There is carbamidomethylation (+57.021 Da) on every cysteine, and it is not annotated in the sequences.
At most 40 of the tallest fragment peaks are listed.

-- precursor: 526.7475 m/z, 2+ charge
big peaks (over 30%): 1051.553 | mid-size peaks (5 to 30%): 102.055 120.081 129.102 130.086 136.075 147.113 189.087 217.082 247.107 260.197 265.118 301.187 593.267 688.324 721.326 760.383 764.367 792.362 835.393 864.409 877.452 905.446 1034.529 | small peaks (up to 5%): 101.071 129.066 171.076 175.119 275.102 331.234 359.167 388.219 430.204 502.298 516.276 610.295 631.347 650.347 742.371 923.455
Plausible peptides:
- EYEENQLK, 99%
Formula: C45H69N11O18; Calculated monoisotopic mass: 1051.4822 Da; Share of listed intensity explained: 24%; Bonds covered: 4 of 7; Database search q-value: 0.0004; Order taken from the database: E1-Y2, N5-Q6
Matched peaks:
imm. Q: 101.071
a1: 102.055
y1-H2O: 129.102
y1-NH3: 130.086
imm. Y: 136.075
y1: 147.113
y2: 260.197
a2: 265.118
b2-H2O: 275.102
y4: 502.298
y6-H2O: 742.371
y6: 760.383

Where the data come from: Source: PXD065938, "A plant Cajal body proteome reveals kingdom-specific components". Origin (species): Nicotiana benthamiana. Conditions of this sample: material: leaf nuclear fractions and isolated Cajal bodies; extract: fluorescence-activated sorted nuclei and particles, crosslink reversed; method: label-free, Orbitrap Exploris 480, top20 HCD; pooled peak list. Cleavage enzyme: trypsin. Fragments with a clear isotope pattern were recalculated as singly charged ions.